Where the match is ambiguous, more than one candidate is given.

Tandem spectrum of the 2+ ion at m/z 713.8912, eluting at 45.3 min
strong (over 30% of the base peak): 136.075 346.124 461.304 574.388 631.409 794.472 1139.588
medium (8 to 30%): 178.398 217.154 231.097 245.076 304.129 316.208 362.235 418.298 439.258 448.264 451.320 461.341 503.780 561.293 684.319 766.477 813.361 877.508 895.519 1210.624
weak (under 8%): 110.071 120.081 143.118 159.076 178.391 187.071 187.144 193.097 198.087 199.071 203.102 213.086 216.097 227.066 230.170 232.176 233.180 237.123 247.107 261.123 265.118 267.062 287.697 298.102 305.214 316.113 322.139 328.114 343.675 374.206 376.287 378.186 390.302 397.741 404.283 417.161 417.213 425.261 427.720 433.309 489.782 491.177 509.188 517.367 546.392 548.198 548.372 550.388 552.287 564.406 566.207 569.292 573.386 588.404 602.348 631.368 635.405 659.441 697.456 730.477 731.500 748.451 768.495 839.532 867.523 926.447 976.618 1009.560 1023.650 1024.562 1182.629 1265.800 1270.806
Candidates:
1. (+304.21)-GVLGYTEDAVV	confident
Formula: C58[13C]7H104N12[15N]2O21
Calculated mass: 1425.7676 Da
Explained intensity: 63%
Cleavages seen: 9 of 10
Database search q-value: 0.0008
Labelled peaks: 136.075: imm(Y); 159.076: DA-CO internal; 187.071: DA internal; 203.102: TE-CO internal; 213.086: TE-H2O internal; 217.154: y2; 227.066: ED-H2O internal; 231.097: TE internal; 237.123: YT-CO internal; 245.076: ED internal; 247.107: YT-H2O internal; 265.118: YT internal; 298.102: EDA-H2O internal; 304.129: GYT-H2O internal; 305.214: tag ion; 316.113: EDA internal; 322.139: GYT internal; 328.114: TED-H2O internal; 346.124: TED internal; 362.235: b1; 417.161: TEDA internal; 433.309: a2; 461.304: b2; 509.188: YTED internal; 546.392: a3; 574.388: b3; 631.409: b4; 766.477: a5; 794.472: b5; 867.523: a6; 877.508: b6-H2O; 895.519: b6; 1024.562: b7; 1139.588: b8; 1182.629: a9; 1210.624: b9

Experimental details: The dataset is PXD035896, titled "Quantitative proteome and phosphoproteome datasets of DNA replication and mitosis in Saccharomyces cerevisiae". The sample comes from Saccharomyces cerevisiae. Sample conditions: strain: W303; material: cells; genotype: wild type; medium: YEPD (yeast extract, peptone, glucose); method: TMT isobaric labelling. The proteins underwent trypsin digestion. Precursors were fragmented using HCD.